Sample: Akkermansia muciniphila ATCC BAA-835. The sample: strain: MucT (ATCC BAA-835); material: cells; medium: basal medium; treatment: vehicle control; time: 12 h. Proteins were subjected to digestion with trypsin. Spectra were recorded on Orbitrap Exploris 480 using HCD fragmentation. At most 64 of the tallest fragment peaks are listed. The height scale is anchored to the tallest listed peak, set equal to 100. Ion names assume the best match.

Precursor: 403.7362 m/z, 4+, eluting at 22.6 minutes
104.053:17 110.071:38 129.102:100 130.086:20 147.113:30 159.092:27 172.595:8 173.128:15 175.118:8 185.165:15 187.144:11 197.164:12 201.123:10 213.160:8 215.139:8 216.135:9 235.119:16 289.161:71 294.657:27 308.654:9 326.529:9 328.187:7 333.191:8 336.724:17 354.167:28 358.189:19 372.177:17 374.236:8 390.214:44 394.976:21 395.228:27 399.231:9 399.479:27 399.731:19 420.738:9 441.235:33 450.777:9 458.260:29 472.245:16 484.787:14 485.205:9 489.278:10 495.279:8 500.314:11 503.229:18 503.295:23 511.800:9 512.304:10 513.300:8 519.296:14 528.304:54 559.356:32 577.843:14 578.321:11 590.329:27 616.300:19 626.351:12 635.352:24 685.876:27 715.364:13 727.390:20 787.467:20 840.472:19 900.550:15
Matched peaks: 147.113 y1, 333.191 y2, 390.214 y3, 503.295 y4, 590.329 y5, 727.390 y6, 840.472 y7, 420.738 y7^2, 484.787 y8^2, 528.304 y9^2, 577.843 y10^2, 635.352 y11^2, 685.876 y12^2, 495.279 y13^3, 458.260 b4, 511.800 b9^2, 489.278 b13^3, 129.102 y1-H2O, 130.086 y1-NH3, 519.296 y9-H2O^2, 441.235 b4-NH3, 626.351 b6-H2O, 399.231 p-H2O^4, 399.479 p-NH3^4, 173.128 int. SL-CO, 187.144 int. LT-CO, 201.123 int. SL, 215.139 int. LT, 216.135 int. SK, 110.071 imm. H, 159.092 imm. W, 399.731 p-NH3^4 iso1, 512.304 b9^2 iso1
Putative IDs:
- KLTDVSKLHSLGWK (0.99)
Molecular formula: C74H122N20O20; Calculated monoisotopic mass: 1610.9144 Da; Share of listed intensity explained: 58%; Protein match: GDP-L-fucose synthase (fcl, B2URI8); Residues: 324-337; Taxon: Akkermansia muciniphila; Precursor neutral mass: 1610.916 Da; Residues the ladder does not order: none
Likely interfering peptide: HPHMIVLDLGKVQK, charge 4, m/z 404.49; its peaks: 235.119 b2, 372.177 b3, 559.356 y5, 616.300 b5, 787.467 y7, 900.550 y8